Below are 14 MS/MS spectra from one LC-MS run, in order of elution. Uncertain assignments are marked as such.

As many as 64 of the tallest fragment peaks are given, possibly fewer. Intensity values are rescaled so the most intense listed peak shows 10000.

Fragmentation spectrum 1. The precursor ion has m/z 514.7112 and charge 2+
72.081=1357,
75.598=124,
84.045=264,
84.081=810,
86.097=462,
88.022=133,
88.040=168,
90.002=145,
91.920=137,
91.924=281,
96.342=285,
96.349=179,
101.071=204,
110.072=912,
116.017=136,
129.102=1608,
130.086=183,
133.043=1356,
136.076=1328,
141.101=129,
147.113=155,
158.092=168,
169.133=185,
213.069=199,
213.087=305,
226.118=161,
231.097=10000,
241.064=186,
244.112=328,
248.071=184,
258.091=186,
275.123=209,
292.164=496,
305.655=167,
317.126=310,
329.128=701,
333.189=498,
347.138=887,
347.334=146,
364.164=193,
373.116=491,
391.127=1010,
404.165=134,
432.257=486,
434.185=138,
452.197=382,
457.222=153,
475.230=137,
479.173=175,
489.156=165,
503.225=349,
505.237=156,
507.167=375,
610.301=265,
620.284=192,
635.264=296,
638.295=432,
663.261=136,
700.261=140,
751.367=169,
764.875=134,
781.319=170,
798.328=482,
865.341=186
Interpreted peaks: 231.097 y(2); 391.127 y(3); 865.341 y(7); 292.164 b(2); 452.197 b(3); 638.295 b(5); 798.328 b(6); 213.087 y(2)-H2O; 373.116 y(3)-H2O; 434.185 b(3)-H2O; 620.284 b(5)-H2O; 610.301 a(5); 248.071 internal C[+57.0215]S; 258.091 internal C[+57.0215]P; 329.128 internal C[+57.0215]SV-H2O; 347.138 internal C[+57.0215]SV; 475.230 internal KC[+57.0215]SV; 507.167 internal C[+57.0215]SVC[+57.0215]; 72.081 V immonium; 84.081 K-NH3 immonium; 88.040 D immonium; 133.043 C(cam) immonium; 136.076 Y immonium
Leading candidate: YKC[+57.0215]SVC[+57.0215]PD - 98%
Precursor error: -2.4 ppm

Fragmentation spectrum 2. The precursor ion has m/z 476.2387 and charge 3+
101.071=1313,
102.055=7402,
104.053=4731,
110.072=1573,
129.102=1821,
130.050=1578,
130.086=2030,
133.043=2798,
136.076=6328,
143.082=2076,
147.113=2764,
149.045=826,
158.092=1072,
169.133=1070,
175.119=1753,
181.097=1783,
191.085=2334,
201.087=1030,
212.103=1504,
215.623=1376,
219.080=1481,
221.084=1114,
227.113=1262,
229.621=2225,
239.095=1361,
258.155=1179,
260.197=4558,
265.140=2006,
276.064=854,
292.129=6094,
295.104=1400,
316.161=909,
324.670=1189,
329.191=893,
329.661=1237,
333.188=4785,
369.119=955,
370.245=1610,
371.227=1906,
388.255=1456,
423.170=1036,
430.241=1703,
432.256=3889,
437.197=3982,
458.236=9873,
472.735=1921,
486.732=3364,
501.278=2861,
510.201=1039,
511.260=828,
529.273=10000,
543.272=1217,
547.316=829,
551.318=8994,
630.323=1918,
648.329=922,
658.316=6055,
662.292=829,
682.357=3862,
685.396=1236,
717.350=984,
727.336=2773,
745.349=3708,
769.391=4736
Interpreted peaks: 147.113 y(1); 260.197 y(2); 388.255 y(3); 551.318 y(4); 682.357 y(5); 769.391 y(6); 258.155 b(2); 329.191 b(3); 458.236 b(4); 229.621 b(4)++; 529.273 b(5); 265.140 b(5)++; 658.316 b(6); 329.661 b(6)++; 745.349 b(7); 129.102 y(1)-H2O; 130.086 y(1)-NH3; 370.245 y(3)-H2O; 371.227 y(3)-NH3; 511.260 b(5)-H2O; 727.336 b(7)-H2O; 430.241 a(4); 501.278 a(5); 630.323 a(6); 717.350 a(7); 191.085 internal SM-CO; 201.087 internal AE; 219.080 internal SM; 292.129 internal YQ; 423.170 internal MYQ; 510.201 internal SMYQ; 101.071 Q immonium; 102.055 E immonium; 104.053 M immonium; 136.076 Y immonium
Leading candidate: SR[+14.0157]AEAESMYQIK - 55%; else SRAE[+14.0157]AESMYQIK - 35%

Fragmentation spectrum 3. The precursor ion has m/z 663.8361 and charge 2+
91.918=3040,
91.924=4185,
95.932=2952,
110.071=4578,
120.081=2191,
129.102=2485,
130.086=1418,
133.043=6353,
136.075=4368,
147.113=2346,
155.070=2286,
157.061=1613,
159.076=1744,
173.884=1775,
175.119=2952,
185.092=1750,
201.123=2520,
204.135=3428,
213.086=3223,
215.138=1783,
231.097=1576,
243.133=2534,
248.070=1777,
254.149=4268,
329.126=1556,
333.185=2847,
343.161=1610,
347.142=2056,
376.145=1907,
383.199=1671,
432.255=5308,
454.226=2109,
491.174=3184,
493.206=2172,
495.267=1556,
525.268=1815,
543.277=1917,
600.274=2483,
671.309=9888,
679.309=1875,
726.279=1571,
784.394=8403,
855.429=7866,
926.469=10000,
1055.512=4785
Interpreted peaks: 175.119 y(1); 600.274 y(5); 671.309 y(6); 784.394 y(7); 855.429 y(8); 926.469 y(9); 1055.512 y(10); 159.076 b(2); 543.277 b(6); 254.149 b(3)-H2O; 454.226 b(5)-H2O; 525.268 b(6)-H2O; 201.123 internal SL; 215.138 internal LE-CO; 243.133 internal LE
Leading candidate: ASLEAAIAD[-18.0106]AEQR - 65%; else ASLEAAIADAE[-18.0106]QR - 20%

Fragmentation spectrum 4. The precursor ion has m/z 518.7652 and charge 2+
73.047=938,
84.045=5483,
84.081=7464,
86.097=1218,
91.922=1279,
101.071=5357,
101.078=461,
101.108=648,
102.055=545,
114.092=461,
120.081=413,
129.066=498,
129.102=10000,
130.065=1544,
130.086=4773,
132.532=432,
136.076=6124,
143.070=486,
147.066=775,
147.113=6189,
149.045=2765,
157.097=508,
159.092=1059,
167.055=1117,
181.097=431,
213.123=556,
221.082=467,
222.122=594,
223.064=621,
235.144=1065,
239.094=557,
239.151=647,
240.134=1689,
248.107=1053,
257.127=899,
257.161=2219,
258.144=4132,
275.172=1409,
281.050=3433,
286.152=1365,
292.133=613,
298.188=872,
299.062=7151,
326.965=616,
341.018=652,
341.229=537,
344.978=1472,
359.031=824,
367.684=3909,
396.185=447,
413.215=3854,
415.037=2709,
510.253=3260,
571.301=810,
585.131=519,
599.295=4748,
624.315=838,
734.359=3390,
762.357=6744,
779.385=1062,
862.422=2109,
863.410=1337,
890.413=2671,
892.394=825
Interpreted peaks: 147.113 y(1); 275.172 y(2); 624.315 y(4); 298.188 b(2); 413.215 b(3); 599.295 b(4); 762.357 b(5); 890.413 b(6); 129.102 y(1)-H2O; 130.086 y(1)-NH3; 257.161 y(2)-H2O; 258.144 y(2)-NH3; 396.185 b(3)-NH3; 114.092 a(1); 571.301 a(4); 734.359 a(5); 862.422 a(6); 510.253 p-NH3++; 84.045 Q-NH3 immonium; 84.081 K-NH3 immonium; 86.097 L/I immonium; 101.071 Q immonium; 101.108 K immonium; 136.076 Y immonium; 159.092 W immonium
Leading candidate: [+27.9949]-IRDWYQK - 75%

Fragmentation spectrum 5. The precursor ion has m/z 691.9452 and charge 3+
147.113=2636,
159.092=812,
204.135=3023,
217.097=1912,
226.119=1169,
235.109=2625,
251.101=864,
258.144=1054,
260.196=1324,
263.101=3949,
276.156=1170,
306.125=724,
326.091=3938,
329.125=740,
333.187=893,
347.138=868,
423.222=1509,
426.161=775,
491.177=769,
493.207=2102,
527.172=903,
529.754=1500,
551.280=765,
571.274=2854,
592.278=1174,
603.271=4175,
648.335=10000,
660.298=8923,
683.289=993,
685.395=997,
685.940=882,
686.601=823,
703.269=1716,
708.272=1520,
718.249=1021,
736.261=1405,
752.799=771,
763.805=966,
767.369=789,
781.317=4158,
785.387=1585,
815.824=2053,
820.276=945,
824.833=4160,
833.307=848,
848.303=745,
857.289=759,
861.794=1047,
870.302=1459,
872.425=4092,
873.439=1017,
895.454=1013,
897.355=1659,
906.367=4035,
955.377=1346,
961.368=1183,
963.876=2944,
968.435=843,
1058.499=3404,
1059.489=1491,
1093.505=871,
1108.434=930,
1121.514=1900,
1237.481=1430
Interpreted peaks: 147.113 y(1); 204.135 y(2); 703.269 y(14)++; 752.799 y(15)++; 781.317 y(16)++; 824.833 y(17)++; 906.367 y(18)++; 963.876 y(19)++; 263.101 b(2); 426.161 b(3); 815.824 y(17)-H2O++; 897.355 y(18)-H2O++; 955.377 y(19)-NH3++; 235.109 a(2); 685.940 p-H2O+++
Leading candidate: FDYSGVGSSDGNSEESTLGK with a calcium ion in place of two protons (+37.947 Da); the site is not settled - 40%

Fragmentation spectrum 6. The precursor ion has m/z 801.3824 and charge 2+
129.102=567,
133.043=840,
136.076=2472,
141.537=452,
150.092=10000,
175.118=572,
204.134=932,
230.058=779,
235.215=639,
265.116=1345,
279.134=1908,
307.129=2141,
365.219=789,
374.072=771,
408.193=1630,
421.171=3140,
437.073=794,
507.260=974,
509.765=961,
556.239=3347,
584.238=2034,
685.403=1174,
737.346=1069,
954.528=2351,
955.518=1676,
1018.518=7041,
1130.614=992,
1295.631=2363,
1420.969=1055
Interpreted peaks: 408.193 y(3); 507.260 y(4); 737.346 y(6); 1018.518 y(9); 509.765 y(9)++; 1295.631 y(12); 307.129 b(2); 421.171 b(4); 584.238 b(5); 129.102 y(1)-H2O; 954.528 y(9)-CH4SO; 279.134 a(2); 556.239 a(5); 136.076 Y immonium
Leading candidate: YE[+14.0157]GGYPALTEVM[+15.9949]NK - 40%

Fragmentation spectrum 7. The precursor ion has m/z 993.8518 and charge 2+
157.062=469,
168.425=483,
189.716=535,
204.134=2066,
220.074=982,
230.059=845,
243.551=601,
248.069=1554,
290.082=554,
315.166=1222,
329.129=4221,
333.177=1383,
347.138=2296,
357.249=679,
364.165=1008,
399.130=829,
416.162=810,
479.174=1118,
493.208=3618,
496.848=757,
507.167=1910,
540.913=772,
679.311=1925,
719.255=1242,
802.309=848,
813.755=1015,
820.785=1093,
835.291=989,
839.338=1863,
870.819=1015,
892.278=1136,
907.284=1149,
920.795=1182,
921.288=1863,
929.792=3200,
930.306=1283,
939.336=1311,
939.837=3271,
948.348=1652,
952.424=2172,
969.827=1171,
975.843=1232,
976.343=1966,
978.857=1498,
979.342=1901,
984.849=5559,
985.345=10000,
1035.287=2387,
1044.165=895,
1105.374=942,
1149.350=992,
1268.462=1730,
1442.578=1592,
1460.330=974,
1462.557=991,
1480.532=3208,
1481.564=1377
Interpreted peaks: 204.134 y(2); 333.177 y(3); 493.208 y(4); 679.311 y(6); 839.338 y(7); 952.424 y(8); 1268.462 y(10); 1480.532 y(12); 820.785 y(13)++; 248.069 b(2); 347.138 b(3); 507.167 b(4); 719.255 b(6); 1035.287 b(8); 315.166 y(3)-H2O; 230.059 b(2)-H2O; 329.129 b(3)-H2O; 220.074 a(2); 479.174 a(4); 984.849 p-H2O++; 985.345 p-NH3++; 290.082 internal C[+57.0215]E
Leading candidate: C[+57.0215]SVC[+57.0215]PDYDLC[+57.0215]SVC[+57.0215]EGK and a calcium ion in place of two protons (+37.947 Da), position not fixed by the fragments - 90%

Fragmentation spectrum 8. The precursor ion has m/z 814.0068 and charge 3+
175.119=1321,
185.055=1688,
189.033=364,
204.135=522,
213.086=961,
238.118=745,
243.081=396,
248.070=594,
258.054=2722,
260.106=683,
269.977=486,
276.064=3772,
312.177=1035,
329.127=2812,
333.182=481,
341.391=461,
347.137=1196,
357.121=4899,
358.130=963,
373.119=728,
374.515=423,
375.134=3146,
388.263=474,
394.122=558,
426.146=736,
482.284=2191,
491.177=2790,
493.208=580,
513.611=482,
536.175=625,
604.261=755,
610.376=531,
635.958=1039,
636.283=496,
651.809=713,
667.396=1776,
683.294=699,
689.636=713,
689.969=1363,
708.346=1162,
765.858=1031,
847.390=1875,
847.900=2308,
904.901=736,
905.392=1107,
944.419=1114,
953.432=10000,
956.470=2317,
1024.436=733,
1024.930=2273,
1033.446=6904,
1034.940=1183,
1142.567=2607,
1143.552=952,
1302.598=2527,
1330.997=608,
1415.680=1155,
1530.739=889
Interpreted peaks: 175.119 y(1); 312.177 y(2); 482.284 y(4); 610.376 y(5); 667.396 y(6); 956.470 y(8); 1142.567 y(10); 1302.598 y(11); 651.809 y(11)++; 1415.680 y(12); 708.346 y(12)++; 765.858 y(13)++; 847.390 y(14)++; 904.901 y(15)++; 953.432 y(16)++; 1033.446 y(17)++; 189.033 b(1); 276.064 b(2); 375.134 b(3); 944.419 y(16)-H2O++; 1024.436 y(17)-H2O++; 1024.930 y(17)-NH3++; 258.054 b(2)-H2O; 357.121 b(3)-H2O; 248.070 a(2); 347.137 a(3); 213.086 internal PD; 260.106 internal VC[+57.0215]; 373.119 internal C[+57.0215]PD; 394.122 internal DYD; 491.177 internal PDYD; 536.175 internal C[+57.0215]PDY; 604.261 internal PDYDL
Leading candidate: [+27.9949]-C[+57.0215]SVC[+57.0215]PDYDLC[+57.0215]SVC[+57.0215]EGKGLHR - 85%
Precursor error: -3.7 ppm

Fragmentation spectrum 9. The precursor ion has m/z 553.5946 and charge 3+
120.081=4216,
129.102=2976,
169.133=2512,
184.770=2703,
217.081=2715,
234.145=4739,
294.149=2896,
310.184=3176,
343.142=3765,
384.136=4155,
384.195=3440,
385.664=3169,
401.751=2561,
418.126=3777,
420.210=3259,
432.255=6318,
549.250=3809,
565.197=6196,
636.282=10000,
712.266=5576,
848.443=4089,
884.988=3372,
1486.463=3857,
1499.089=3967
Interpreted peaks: 234.145 y(2); 420.210 y(4); 549.250 y(5); 636.282 y(6); 848.443 y(8); 418.126 b(3); 565.197 b(4); 712.266 b(5); 129.102 y(1)-H2O; 217.081 internal SE; 120.081 F immonium
Leading candidate: C[+39.9949]HHFFVVLSEADSK - 70%

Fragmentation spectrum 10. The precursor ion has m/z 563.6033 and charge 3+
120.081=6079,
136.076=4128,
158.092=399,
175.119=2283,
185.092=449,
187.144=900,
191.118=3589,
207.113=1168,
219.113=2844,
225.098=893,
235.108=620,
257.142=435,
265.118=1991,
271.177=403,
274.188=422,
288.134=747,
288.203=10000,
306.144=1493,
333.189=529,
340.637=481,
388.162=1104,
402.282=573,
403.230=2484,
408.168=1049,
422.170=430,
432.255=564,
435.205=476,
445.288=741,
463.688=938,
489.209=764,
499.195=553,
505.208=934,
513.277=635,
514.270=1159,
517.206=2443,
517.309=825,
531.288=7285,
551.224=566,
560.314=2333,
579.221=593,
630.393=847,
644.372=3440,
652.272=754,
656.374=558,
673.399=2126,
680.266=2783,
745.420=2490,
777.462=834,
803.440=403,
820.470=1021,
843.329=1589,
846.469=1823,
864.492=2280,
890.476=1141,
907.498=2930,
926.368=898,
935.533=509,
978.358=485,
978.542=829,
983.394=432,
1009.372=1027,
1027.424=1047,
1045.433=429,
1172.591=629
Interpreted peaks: no ion series assigned
Leading candidate: no reliable match

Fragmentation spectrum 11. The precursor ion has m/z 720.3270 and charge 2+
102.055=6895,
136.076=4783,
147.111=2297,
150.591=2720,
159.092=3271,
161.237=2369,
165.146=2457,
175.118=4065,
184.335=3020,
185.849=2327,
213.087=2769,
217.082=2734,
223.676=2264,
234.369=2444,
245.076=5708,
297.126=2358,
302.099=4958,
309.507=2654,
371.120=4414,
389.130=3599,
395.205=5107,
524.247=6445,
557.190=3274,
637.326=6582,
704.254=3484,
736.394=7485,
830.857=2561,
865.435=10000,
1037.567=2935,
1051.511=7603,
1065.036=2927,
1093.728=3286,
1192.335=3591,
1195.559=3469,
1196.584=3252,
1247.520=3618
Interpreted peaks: no ion series assigned
Leading candidate: none found

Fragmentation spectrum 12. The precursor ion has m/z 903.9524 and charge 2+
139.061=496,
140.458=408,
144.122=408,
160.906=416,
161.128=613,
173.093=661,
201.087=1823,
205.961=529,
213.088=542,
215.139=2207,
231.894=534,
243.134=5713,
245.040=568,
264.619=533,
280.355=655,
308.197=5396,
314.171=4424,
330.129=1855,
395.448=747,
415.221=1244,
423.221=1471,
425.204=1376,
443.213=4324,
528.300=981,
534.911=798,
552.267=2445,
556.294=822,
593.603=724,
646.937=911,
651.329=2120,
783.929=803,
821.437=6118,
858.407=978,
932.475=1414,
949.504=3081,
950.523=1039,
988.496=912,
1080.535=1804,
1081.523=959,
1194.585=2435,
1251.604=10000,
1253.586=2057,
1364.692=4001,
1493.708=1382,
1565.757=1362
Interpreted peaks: no ion series assigned
Leading candidate: not identified

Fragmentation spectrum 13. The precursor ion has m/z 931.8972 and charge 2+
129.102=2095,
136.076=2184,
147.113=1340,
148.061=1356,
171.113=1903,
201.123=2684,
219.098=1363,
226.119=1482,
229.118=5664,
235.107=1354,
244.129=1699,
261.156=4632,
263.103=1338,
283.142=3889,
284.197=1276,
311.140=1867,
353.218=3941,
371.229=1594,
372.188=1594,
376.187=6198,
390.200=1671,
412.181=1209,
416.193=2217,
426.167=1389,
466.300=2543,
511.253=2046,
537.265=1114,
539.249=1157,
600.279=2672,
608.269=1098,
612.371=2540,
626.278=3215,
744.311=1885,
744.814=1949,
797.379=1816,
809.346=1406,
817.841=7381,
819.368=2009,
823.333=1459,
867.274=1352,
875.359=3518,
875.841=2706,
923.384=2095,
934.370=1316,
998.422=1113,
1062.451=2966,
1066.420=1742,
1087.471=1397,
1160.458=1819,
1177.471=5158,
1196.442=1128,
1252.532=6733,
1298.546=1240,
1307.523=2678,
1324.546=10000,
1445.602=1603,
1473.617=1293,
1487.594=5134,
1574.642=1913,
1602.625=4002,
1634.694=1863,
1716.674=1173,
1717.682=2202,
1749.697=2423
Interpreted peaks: 147.113 y(1); 261.156 y(2); 390.200 y(3); 537.265 y(4); 797.379 y(6); 1177.471 y(9); 1324.546 y(10); 1487.594 y(11); 744.311 y(11)++; 1634.694 y(12); 817.841 y(12)++; 1749.697 y(13); 875.359 y(13)++; 229.118 b(2); 376.187 b(3); 539.249 b(4); 823.333 b(6); 1066.420 b(8); 1473.617 b(11); 1602.625 b(12); 1716.674 b(13); 129.102 y(1)-H2O; 244.129 y(2)-NH3; 372.188 y(3)-H2O; 1160.458 y(9)-NH3; 1307.523 y(10)-NH3; 934.370 b(7)-H2O; 201.123 a(2); 511.253 a(4); 1445.602 a(11); 1574.642 a(12); 923.384 p-NH3++; 235.107 internal DF-CO; 263.103 internal DF; 283.142 internal FY-CO; 311.140 internal FY; 426.167 internal DFY; 136.076 Y immonium; 744.814 y(11)++ isotope; 1717.682 b(13) isotope
Leading candidate: IDFYFDENPYFENK + a sodium ion in place of a proton (+21.982 Da) (site open) - 90%

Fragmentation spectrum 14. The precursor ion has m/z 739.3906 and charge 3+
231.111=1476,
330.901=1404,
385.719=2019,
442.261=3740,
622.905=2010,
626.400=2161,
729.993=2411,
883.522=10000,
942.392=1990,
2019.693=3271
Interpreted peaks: no ion series assigned
Leading candidate: unassigned

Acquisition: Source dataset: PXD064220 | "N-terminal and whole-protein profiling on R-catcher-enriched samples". Sample organism: Homo sapiens. Experimental condition: material: cell line lysate, R-catcher-enriched proteins; treatment: R-catcher pull-down (N-terminal arginylation binder); extract: whole-protein tryptic digest, high-pH RPLC fractionated; fraction: high-pH fraction 03. The protease used was trypsin. Spectra from Q Exactive, fragmentation method HCD.